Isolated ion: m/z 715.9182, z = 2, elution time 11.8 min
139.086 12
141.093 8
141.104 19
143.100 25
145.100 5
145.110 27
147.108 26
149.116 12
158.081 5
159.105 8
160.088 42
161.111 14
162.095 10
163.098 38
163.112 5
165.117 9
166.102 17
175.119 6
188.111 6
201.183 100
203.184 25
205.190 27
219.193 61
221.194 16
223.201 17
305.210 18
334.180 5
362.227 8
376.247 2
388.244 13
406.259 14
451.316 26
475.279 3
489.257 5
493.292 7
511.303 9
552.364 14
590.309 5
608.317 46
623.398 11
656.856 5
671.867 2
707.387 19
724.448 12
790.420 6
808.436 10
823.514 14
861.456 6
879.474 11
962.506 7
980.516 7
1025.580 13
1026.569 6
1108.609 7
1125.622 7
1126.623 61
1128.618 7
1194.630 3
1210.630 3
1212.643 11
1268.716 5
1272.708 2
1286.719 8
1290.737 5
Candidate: [iTRAQ8plex]-TSDVTATK[iTRAQ8plex]
Probability correct: 99%
Elemental formula: C47[13C]14H107N15[15N]2O21; Calculated monoisotopic mass: 1429.8238 Da; Mass error: -1.4 ppm; Bonds covered: 7 of 7; Residues whose order the peaks leave open: none
Annotated peaks: 608.317 b3; 451.316 y1; 707.387 b4; 305.210 tag ion; 406.259 b1; 552.364 y2; 823.514 y5; 1025.580 y7; 724.448 y4; 879.474 b6; 623.398 y3; 808.436 b5; 962.506 b7-H2O; 493.292 b2; 980.516 b7; 790.420 b5-H2O; 861.456 b6-H2O; 590.309 b3-H2O; 475.279 b2-H2O

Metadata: Sample source (organism): Acanthochromis polyacanthus. Conditions of this sample: material: whole brain; time: juvenile, 5 weeks old; extract: protein, tryptic peptides, SCX fractionated; mixed channels: control and elevated CO2 (short-term, long-term, inter-generational) for sensitive and tolerant parental phenotypes. Peptides were produced with trypsin as the protease. The experiment used Q Exactive HF as its mass spectrometer.